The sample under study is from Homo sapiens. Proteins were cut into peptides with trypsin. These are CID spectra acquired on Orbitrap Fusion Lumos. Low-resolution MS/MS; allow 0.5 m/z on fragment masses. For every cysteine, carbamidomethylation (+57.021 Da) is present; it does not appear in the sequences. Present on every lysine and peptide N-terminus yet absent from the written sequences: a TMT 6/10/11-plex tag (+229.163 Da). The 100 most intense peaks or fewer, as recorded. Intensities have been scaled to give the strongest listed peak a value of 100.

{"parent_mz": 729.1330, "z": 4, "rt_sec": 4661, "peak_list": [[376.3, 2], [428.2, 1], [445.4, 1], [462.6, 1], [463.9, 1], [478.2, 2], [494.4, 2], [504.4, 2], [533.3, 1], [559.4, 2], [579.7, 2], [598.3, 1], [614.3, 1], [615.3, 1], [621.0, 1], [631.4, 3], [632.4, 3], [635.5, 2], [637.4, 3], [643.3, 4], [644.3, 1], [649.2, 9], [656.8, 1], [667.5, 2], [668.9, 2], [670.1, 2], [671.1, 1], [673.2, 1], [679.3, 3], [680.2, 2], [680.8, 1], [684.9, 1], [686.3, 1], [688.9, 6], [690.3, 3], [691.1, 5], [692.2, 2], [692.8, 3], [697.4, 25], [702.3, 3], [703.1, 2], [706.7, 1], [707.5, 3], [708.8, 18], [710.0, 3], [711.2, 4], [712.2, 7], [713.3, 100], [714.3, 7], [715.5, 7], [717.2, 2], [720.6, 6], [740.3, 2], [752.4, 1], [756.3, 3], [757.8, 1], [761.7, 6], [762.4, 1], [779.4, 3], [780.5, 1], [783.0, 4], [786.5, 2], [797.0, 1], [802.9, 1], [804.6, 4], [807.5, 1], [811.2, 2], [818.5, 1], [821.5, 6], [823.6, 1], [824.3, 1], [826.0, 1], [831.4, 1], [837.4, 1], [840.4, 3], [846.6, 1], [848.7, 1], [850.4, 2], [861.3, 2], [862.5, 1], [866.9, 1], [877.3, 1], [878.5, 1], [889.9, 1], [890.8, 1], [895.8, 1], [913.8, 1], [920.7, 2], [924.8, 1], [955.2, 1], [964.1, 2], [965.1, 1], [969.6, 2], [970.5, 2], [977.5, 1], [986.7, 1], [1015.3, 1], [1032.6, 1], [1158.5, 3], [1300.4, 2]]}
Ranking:
- TIPWLENRVPENTM[Oxidation]HAM[Oxidation]QQK, 99%
Modified residues: oxidation on M14 and oxidation on M17; Chemical formula: C121[13C]8H207N33[15N]2O37S2; Theoretical neutral mass: 2912.5043 Da; Error: -0.5 ppm; Bond coverage: 3 of 19; Source protein: Alpha-actinin-1 (ACTN1, P12814); Position in protein: 293-312; Precursor neutral mass: 2912.503 Da
Fragment matches:
649.2,y14+++
783.0,b11++
779.4,y4
780.5,y4 13C